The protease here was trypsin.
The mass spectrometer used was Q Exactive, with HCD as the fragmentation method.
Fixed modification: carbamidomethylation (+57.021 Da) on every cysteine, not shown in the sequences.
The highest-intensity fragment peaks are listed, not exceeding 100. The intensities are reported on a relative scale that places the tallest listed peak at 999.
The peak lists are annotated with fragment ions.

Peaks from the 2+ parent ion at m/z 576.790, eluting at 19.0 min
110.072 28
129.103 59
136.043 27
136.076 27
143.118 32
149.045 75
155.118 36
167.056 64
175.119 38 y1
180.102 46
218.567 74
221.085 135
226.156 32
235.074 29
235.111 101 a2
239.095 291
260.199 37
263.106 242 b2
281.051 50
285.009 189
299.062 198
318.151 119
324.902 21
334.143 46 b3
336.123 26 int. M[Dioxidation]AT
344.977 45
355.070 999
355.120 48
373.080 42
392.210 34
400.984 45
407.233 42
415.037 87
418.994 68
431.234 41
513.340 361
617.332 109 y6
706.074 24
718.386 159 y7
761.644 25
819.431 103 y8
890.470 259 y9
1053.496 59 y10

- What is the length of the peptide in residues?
  Residue count: 11.

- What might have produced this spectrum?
  VM[Dioxidation]ATTGGTNLR
Est. probability: 0.90

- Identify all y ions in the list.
  y1, y6, y7, y8, y9 and y10.